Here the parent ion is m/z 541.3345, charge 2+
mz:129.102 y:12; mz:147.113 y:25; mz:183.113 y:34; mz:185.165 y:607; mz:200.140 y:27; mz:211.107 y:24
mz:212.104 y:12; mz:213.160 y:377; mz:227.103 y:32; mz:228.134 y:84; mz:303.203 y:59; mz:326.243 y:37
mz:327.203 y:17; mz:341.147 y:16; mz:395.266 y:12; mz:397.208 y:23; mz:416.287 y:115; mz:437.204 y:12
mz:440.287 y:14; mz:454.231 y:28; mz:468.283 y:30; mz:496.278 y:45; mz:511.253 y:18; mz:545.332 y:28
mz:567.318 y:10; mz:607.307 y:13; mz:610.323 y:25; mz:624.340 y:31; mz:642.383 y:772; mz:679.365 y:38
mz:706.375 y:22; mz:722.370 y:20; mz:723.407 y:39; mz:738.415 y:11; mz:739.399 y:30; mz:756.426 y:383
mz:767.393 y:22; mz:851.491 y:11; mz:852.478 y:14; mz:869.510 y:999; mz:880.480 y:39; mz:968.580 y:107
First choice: LVLNPELGVK [0.99]
Modifications: none
Theoretical neutral mass: 1080.6543 Da
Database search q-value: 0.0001
Protein: Alpha-1,3/1,6-mannosyltransferase ALG2 (LOC113499527, A0A7E5W5C0)
Position in protein: 365-374
Interpreted peaks: y(1)-H2O at 129.102; y(1) at 147.113; a(2) at 185.165; LN-CO internal at 200.140; NP internal at 212.104; b(2) at 213.160; PE internal at 227.103; LN internal at 228.134; y(3) at 303.203; b(3) at 326.243; VLN internal at 327.203; NPE internal at 341.147; PELG internal at 397.208; y(4) at 416.287; b(4) at 440.287; LNPE internal at 454.231; PELGV internal at 496.278; y(5) at 545.332; y(6) at 642.383; y(7)-H2O at 738.415; y(7)-NH3 at 739.399; y(7) at 756.426; y(8)-NH3 at 852.478; y(8) at 869.510; y(9) at 968.580

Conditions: The study covers Spodoptera frugiperda and Trichoplusia ni. The sample: strain: High Five; material: cells; extract: tryptic peptides, high pH reversed-phase prefractionated; method: MaxQuant Andromeda peak list, HCD FTMS. Digestion was done with trypsin. Fragment peaks have been charge-reduced to 1+ wherever their charge could be determined.